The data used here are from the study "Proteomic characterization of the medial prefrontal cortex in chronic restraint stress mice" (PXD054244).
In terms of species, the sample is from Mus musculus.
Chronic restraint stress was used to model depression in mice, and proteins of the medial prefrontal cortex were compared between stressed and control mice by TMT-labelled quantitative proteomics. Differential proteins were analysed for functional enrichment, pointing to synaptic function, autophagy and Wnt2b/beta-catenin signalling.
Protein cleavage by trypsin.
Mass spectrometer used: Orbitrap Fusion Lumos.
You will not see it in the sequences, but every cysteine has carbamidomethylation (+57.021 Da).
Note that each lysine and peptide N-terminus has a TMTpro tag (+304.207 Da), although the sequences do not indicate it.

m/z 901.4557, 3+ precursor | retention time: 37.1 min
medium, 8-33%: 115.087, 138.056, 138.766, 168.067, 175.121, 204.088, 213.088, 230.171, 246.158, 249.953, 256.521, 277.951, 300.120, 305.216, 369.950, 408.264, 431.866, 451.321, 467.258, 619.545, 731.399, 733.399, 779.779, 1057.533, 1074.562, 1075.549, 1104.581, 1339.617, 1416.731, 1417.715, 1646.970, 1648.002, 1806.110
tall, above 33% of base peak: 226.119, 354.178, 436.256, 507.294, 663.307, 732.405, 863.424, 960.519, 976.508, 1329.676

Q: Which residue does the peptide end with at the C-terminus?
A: Arginine, written R.

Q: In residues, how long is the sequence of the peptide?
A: 22 amino acid residues.

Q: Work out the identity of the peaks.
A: 175.121 [y1+] | 246.158 [y2+] | 663.307 [y6+] | 863.424 [y8+] | 976.508 [y9+] | 1104.581 [y10+] | 1329.676 [y12+] | 436.256 [b1+] | 507.294 [b2+] | 732.405 [b4+] | 960.519 [b6+] | 1074.562 [b7+] | 1057.533 [b7-NH3+] | 408.264 [a1+] | 213.088 [internal-PD] | 226.119 [internal-PQ] | 300.120 [internal-PDS] | 354.178 [internal-PQQ] | 305.216 [intact tag]

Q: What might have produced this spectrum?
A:
- MAPQLDNPDSPQQISISNSEAR: 99%

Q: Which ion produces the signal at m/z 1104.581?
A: The annotation at m/z 1104.581 is y10+, which stands for the last 10 residues (QISISNSEAR), charge 1+.

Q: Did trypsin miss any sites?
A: Zero.

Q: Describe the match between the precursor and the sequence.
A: Against the calculated m/z of 901.4507, the error is +5.6 ppm.